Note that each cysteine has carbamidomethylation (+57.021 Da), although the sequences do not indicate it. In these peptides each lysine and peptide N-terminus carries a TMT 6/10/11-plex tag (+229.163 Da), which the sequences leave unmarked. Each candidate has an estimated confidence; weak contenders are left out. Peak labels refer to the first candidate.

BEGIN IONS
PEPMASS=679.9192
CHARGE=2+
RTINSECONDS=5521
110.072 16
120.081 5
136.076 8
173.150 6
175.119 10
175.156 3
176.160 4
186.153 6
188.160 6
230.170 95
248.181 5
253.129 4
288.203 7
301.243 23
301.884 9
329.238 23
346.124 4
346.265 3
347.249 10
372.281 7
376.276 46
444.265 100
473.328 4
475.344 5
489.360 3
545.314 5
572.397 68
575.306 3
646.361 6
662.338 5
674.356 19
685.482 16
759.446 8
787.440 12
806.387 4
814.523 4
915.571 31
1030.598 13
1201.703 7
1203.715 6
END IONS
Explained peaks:
| m/z | ion |
|---|---|
| 376.276 | y1 |
| 475.344 | y2 |
| 572.397 | y3 |
| 685.482 | y4 |
| 814.523 | y5 |
| 915.571 | y6 |
| 1030.598 | y7 |
| 329.238 | b1 |
| 444.265 | b2 |
| 545.314 | b3 |
| 674.356 | b4 |
| 787.440 | b5 |
| 301.243 | a1 |
| 646.361 | a4 |
| 759.446 | a5 |
| 346.124 | N(deam)TE internal |
| 230.170 | cleaved tag |
Top candidate: VN(deam)TELPVK (0.99)
Formula: C56[13C]8H109N11[15N]2O18
Calculated monoisotopic mass: 1357.8223 Da
Precursor error: +1.2 ppm
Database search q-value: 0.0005
From protein: Myomesin-1 (Myom1, Q62234)
Residues: 666-673
Organism: Mus musculus
Residues the ladder does not order: none

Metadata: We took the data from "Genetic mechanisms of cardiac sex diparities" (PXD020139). The sample comes from Mus musculus. Recorded for this sample: material: heart; mixed conditions: sexes and strains or genotypes in one TMT set; fraction: 3. The sample was digested using trypsin. The instrument was Q Exactive HF, and the fragmentation method was HCD.